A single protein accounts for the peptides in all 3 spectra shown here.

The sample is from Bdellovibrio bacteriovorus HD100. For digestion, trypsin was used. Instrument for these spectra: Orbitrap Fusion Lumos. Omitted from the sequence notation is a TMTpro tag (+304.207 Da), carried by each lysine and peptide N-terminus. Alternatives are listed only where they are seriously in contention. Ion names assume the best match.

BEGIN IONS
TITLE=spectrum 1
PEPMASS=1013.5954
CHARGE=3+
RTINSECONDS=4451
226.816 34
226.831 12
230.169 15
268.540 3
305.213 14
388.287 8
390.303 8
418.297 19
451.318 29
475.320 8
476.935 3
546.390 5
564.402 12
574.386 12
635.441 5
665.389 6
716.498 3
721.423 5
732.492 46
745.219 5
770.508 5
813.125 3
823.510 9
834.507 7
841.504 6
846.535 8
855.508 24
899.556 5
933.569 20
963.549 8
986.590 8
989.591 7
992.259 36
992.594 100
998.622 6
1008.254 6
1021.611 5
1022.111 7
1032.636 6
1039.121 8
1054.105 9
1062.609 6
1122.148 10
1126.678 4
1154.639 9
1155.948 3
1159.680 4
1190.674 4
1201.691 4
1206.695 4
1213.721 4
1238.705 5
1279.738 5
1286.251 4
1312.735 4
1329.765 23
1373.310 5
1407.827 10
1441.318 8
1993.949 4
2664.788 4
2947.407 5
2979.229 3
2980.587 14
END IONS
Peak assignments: 305.213 (whole tag), 390.303 (a1), 418.297 (b1), 451.318 (y1), 475.320 (b2), 546.390 (a3), 564.402 (y2), 574.386 (b3), 635.441 (y3), 665.389 (y10^2), 721.423 (b4), 732.492 (y4), 770.508 (b5-64), 834.507 (b5), 846.535 (y5), 855.508 (b11^2), 899.556 (b6-64), 933.569 (y6), 963.549 (b6), 992.259 (parent-64^3), 992.594 (parent-64^3 iso1), 998.622 (b7-64), 1032.636 (y7), 1062.609 (b7), 1126.678 (b9-64), 1159.680 (y17^2), 1190.674 (b9), 1312.735 (y10-17), 1329.765 (y10)
Top candidate: IGVM[+15.9949]IEVGASKPEAVSNPALK (99%)

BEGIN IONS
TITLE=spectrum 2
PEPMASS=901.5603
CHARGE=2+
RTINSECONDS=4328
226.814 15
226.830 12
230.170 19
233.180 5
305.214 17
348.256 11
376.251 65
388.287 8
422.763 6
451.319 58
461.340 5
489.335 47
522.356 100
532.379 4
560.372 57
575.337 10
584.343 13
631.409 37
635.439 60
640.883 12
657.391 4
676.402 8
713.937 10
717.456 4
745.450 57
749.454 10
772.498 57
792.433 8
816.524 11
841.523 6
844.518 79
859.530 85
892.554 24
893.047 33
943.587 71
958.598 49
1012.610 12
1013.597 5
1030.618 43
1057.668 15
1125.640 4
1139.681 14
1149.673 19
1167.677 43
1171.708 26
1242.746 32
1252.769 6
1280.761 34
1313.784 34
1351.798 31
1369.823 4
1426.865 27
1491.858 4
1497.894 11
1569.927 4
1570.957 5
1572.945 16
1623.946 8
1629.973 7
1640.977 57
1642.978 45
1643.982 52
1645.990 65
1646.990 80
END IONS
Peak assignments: 305.214 (whole tag), 348.256 (a1), 376.251 (b1), 451.319 (y1), 461.340 (a2), 489.335 (b2), 522.356 (y2), 532.379 (a3), 560.372 (b3), 575.337 (b9-18^2), 584.343 (b9^2), 631.409 (b4), 635.439 (y3), 640.883 (b10^2), 657.391 (y10^2), 676.402 (b11^2), 713.937 (y11^2), 717.456 (a5), 745.450 (b5), 772.498 (y4), 816.524 (a6), 841.523 (y5-18), 844.518 (b6), 859.530 (y5), 892.554 (parent-18^2), 893.047 (parent-17^2), 943.587 (b7), 958.598 (y6), 1012.610 (b8-18), 1013.597 (b8-17), 1030.618 (b8), 1057.668 (y7), 1139.681 (a9), 1149.673 (b9-18), 1167.677 (b9), 1171.708 (y8), 1242.746 (y9), 1252.769 (a10), 1280.761 (b10), 1313.784 (y10), 1351.798 (b11), 1426.865 (y11)
Top candidate: ALAANVVSHLAK (99%)

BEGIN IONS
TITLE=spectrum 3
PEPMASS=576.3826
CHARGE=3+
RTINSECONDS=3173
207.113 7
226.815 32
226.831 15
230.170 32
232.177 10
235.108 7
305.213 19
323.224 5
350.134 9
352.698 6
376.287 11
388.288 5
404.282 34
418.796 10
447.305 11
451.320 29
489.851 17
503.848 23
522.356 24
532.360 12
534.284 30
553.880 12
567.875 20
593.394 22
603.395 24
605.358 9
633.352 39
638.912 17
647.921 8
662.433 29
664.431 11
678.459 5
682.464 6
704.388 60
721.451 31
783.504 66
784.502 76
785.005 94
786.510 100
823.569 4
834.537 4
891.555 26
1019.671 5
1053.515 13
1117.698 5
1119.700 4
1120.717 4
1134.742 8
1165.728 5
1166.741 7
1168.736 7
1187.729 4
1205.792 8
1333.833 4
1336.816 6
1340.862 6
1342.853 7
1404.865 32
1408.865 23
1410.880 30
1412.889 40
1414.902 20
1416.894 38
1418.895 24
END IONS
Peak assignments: 305.213 (whole tag), 376.287 (a1), 404.282 (b1), 418.796 (b2^2), 447.305 (b3^2), 451.320 (y1), 503.848 (b4^2), 522.356 (y2), 532.360 (b5^2), 567.875 (b6^2), 593.394 (y3), 603.395 (b7^2), 638.912 (b8^2), 662.433 (y8^2), 664.431 (y4), 721.451 (y5), 834.537 (y6), 891.555 (y7), 1134.742 (b6), 1205.792 (b7)
Top candidate: VKGLGAAAK (99%)

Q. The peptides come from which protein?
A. Elongation factor Ts (tsf, P61331).

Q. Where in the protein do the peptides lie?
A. VKGLGAAAK (42-50), ALAANVVSHLAK (90-101), IGVMIEVGASKPEAVSNPALK (162-182).

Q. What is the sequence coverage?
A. 42 out of 308 residues (14%).